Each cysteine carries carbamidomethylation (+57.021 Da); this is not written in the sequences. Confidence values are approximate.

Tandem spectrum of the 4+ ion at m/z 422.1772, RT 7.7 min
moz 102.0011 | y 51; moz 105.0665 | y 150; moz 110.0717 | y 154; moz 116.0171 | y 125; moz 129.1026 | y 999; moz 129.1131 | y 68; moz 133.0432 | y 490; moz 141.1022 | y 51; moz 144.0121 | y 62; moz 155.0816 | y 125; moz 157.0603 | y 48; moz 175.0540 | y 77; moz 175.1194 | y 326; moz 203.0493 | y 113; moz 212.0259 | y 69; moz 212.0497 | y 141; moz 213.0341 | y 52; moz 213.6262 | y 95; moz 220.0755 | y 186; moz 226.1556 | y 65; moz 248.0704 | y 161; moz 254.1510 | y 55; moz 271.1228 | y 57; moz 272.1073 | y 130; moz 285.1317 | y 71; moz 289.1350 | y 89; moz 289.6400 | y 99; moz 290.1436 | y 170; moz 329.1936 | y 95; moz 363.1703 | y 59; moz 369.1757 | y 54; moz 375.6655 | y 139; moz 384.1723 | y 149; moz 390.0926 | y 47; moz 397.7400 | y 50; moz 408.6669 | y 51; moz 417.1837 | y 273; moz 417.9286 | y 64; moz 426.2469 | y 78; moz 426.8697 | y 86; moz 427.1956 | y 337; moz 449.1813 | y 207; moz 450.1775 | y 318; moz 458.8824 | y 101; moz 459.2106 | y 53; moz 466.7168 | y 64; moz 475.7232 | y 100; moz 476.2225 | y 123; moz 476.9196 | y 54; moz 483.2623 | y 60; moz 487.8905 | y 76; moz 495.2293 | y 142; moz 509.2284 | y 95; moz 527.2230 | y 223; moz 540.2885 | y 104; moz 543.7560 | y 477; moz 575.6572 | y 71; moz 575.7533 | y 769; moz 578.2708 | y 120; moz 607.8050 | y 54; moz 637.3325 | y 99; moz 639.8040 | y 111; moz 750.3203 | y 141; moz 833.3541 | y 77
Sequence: CSCKPGVM[Oxidation]GDKCDR [near certain, 99%]
Modifications: oxidation on M8 | Theoretical neutral mass: 1684.6790 Da | Intensity explained: 56% | Bonds covered: 11 of 13 | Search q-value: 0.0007 | Source protein: Laminin subunit gamma-1 (LAMC1, P11047) | Location: 416-429 | Taxon: Homo sapiens | Measured neutral mass: 1684.680 Da | Stretches of unproven order: G6-V7, G9-D10
Ions assigned:
  175.12 y1
  290.14 y2
  450.18 y3
  578.27 y4
  289.64 y4(2+)
  750.32 y6
  375.67 y6(2+)
  449.18 y7(2+)
  527.22 y9(2+)
  575.75 y10(2+)
  384.17 y10(3+)
  639.80 y11(2+)
  426.87 y11(3+)
  509.23 y13(3+)
  248.07 b2
  833.35 y7-CH4SO
  417.18 y7-CH4SO(2+)
  495.23 y9-CH4SO(2+)
  543.76 y10-CH4SO(2+)
  607.81 y11-CH4SO(2+)
  390.09 b3-H2O
  133.04 a1
  220.08 a2
  155.08 int. PG
  226.16 int. KP
  254.15 int. PGV
  289.14 int. CK
  129.11 Imm-R

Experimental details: The biological material was derived from Homo sapiens. Conditions of this sample: treatment: anti-DDX4 immunoprecipitation; extract: immunoprecipitate. The proteins had been digested by trypsin. Instrument and fragmentation method: LTQ Orbitrap Elite, HCD.